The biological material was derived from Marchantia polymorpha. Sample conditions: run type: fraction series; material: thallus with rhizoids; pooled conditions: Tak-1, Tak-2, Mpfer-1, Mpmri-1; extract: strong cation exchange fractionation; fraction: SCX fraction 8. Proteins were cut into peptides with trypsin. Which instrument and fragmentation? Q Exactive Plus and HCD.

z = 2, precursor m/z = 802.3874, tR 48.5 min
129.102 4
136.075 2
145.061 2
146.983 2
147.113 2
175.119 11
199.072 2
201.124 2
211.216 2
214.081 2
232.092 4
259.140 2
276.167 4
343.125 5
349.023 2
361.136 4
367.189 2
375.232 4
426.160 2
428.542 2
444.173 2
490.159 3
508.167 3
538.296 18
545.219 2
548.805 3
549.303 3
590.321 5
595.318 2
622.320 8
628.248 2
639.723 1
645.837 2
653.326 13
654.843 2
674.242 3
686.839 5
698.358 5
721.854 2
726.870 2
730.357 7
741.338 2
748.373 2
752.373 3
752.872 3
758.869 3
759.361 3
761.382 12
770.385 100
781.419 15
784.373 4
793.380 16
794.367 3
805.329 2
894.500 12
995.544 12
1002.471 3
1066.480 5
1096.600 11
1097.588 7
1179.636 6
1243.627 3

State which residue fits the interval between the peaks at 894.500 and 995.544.
Gap: 101.044 | Match: threonine (T) | Residue mass: 101.048

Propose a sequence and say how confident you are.
  SGSEM[Oxidation]TTLKDYVTR, confident, 99%

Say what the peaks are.
- y1+, 175.119
- y2+, 276.167
- y3+, 375.232
- y4+, 538.296
- y5+, 653.326
- y6+, 781.419
- y7+, 894.500
- y8+, 995.544
- y9+, 1096.600
- y9++, 548.805
- y10+, 1243.627
- y10++, 622.320
- y11++, 686.839
- y12++, 730.357
- y13++, 758.869
- b2+, 145.061
- b3+, 232.092
- b4+, 361.136
- b5+, 508.167
- b10+, 1066.480
- y2-NH3+, 259.140
- y10-CH4SO+, 1179.636
- y10-CH4SO++, 590.321
- y11-CH4SO++, 654.843
- y12-CH4SO++, 698.358
- y12-NH3++, 721.854
- y13-CH4SO++, 726.870
- b3-H2O+, 214.081
- b4-H2O+, 343.125
- b5-CH4SO+, 444.173
- b5-H2O+, 490.159
- b6-CH4SO+, 545.219
- b8-H2O+, 805.329
- b10-CH4SO+, 1002.471
- p-CH4SO++, 770.385
- p-H2O++, 793.380
- internal VT, 201.124
- imm Y, 136.075
- y9++ iso1, 549.303

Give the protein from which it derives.
Histidine kinase/HSP90-like ATPase domain-containing protein (AXG93_523s1080, A0A176VW23), residues 567 to 580; the same sequence is also encoded elsewhere (other genes: 1).

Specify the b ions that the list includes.
b2, b3, b4, b5 and b10.